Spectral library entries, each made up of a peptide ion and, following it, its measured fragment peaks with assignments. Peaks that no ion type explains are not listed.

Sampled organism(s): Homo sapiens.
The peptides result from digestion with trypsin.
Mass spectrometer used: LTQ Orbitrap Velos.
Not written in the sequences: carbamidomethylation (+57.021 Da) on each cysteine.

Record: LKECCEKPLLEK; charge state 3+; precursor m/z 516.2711
129.102 100 y1-H2O+
130.086 15 y1-NH3+
133.043 7 imm(C(cam))
147.113 18 y1+
242.186 4 b2+
258.145 19 y2-H2O+
276.155 9 y2+
324.228 10 int PLL
339.241 1 int KPL
371.229 4 b3+
389.238 10 y3+
400.166 2 int KEC-H2O
418.174 4 int KEC
432.102 2 int ECC-H2O
450.112 6 int ECC
452.321 2 int KPLL
453.272 7 int PLLE
502.321 4 y4+
508.773 1 y8++
578.203 1 int KECC
581.365 2 y5-H2O+
588.793 4 y9++
599.377 23 y5+
644.806 2 y10-NH3++
717.358 6 y11++
727.471 5 y6+
820.328 2 b6+
856.518 2 y7+
948.421 2 b7+
1016.539 5 y8+
1158.575 2 b9+
Certainty: very strong, 99%

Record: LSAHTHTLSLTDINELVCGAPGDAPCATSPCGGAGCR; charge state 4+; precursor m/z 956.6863
270.108 38 int PGD
289.096 14 int CGA
315.112 7 int PCG
329.127 13 int APC
339.166 5 int INE-H2O
341.145 26 int APGD
357.177 12 int INE
392.170 7 y3+
417.672 13 y8++
463.209 3 y4+
465.744 5 b9-H2O++
474.748 3 b9++
510.269 3 b5+
520.225 3 y5+
577.251 19 y6+
630.325 10 b12-H2O++
639.328 32 b12++
647.323 6 b6+
675.772 8 y13++
695.867 9 b13++
730.365 3 b7-H2O+
737.283 16 y7+
748.371 8 b7+
752.887 12 b14++
808.403 9 b15-H2O++
808.908 11 b15-NH3++
817.419 25 b15++
834.333 100 y8+
843.446 7 b8-H2O+
845.841 6 y17++
861.456 10 b8+
865.447 6 b16-NH3++
873.960 5 b16++
921.363 35 y9+
930.477 7 b9-H2O+
948.485 6 b9+
1022.411 33 y10+
1043.561 7 b10-H2O+
1061.567 3 b10+
1093.449 16 y11+
1144.614 3 b11-H2O+
1253.474 11 y12+
1277.643 18 b12+
1332.511 3 y13-H2O+
1350.536 23 y13+
1390.741 12 b13+
1421.585 6 y14+
1504.766 5 b14+
1690.671 6 y17+
Certainty: very strong, 99%

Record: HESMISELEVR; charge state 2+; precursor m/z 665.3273
102.055 2 imm(E)
104.053 2 imm(M)
110.072 100 imm(H)
112.087 1 imm(R-NH3)
158.093 3 y1-NH3+
175.119 16 y1+
199.071 2 int ES-H2O
201.123 3 int IS
217.082 3 int ES
219.080 1 int SM
239.114 27 a2+
243.134 2 int EL
249.098 15 b2-H2O+
257.161 5 y2-NH3+
267.108 34 b2+
274.187 24 y2+
312.154 1 int ISE-H2O
330.166 2 int ISE
336.130 4 b3-H2O+
354.139 7 b3+
403.231 1 y3+
459.209 3 int SELE
485.183 4 b4+
516.312 7 y4+
598.267 1 b5+
645.354 2 y5+
732.387 11 y6+
845.473 7 y7+
976.513 6 y8+
1045.531 3 y9-H2O+
1063.543 29 y9+
1174.571 3 y10-H2O+
1192.589 15 y10+
Certainty: very strong, 99%

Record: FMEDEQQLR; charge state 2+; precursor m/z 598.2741
84.045 9 imm(E-H2O)
86.097 63 imm(L/I)
101.071 15 imm(Q)
102.055 28 imm(E)
104.053 18 imm(M)
120.081 100 imm(F)
158.095 25 y1-NH3+
175.119 55 y1+
251.121 53 a2+
279.115 5 b2+
288.203 8 y2+
416.262 7 y3+
544.320 17 y4+
673.361 34 y5+
788.387 28 y6+
899.424 7 y7-H2O+
917.427 36 y7+
1048.473 7 y8+
Certainty: very strong, 99%